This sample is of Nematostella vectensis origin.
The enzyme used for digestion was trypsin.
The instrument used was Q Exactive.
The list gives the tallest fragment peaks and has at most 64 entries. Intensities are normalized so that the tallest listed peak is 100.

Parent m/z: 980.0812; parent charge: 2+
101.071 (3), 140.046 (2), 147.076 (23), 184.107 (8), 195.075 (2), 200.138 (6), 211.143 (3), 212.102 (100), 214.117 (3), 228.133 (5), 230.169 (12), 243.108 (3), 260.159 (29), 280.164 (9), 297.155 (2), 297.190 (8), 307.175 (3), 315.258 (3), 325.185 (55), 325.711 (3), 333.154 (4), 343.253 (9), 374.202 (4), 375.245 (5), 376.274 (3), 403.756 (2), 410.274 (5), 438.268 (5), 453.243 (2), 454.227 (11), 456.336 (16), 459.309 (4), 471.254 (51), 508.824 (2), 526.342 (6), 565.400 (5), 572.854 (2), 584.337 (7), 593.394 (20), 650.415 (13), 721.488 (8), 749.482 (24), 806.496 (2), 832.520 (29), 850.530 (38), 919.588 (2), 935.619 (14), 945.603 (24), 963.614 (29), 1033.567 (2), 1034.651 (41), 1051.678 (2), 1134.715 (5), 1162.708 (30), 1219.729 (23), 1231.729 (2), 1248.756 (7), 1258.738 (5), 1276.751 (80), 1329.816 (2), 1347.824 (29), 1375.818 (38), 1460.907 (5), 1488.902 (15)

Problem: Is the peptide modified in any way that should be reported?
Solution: Yes. On the peptide: a TMT 6/10/11-plex tag on the N-terminus.

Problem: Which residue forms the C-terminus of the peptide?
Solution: Q, glutamine.

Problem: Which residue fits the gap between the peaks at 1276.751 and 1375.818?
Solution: Observed difference: 99.067. Matching residue: valine (V). Residue mass: 99.068.

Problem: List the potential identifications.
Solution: [TMT6plex]-LLHGVTIAQGGVLPNIQ
Reliability: 0.99
Alternatives: none

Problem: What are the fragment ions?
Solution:
- imm. Q, 101.07
- y1, 147.08
- internal-PN-28, 184.11
- internal-NI-28, 200.14
- internal-LP, 211.14
- internal-PN, 212.10
- internal-GGV, 214.12
- internal-NI, 228.13
- tag ion, 230.17
- internal-QGG, 243.11
- y2, 260.16
- a1, 315.26
- internal-LPN, 325.19
- b1, 343.25
- y3, 374.20
- internal-LPNI, 438.27
- y4-18, 453.24
- y4-17, 454.23
- b2, 456.34
- y4, 471.25
- b8-18(2+), 508.82
- a3, 565.40
- b9-18(2+), 572.85
- y5, 584.34
- b3, 593.39
- b4, 650.42
- a5, 721.49
- b5, 749.48
- b6-18, 832.52
- b6, 850.53
- a7, 935.62
- b7-18, 945.60
- b7, 963.61
- b8, 1034.65
- a9, 1134.72
- b9, 1162.71
- b10, 1219.73
- a11, 1248.76
- b11-18, 1258.74
- b11, 1276.75
- a12, 1347.82
- b12, 1375.82
- a13, 1460.91
- b13, 1488.90

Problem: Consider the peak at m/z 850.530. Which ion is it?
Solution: m/z: 850.530 | Ion: b6 | Description: the first 6 residues (LLHGVT), charge 1+

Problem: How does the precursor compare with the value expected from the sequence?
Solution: Error in ppm: -1.9 (calculated m/z 980.0831).

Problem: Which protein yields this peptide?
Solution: Histone H4 (NEMVEDRAFT_v1g225433, A7TCZ1), residues 96 to 112 (shared; other genes: 13).

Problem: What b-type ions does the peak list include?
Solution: b1, b2, b3, b4, b5, b6, b7, b8, b9, b10, b11, b12 and b13.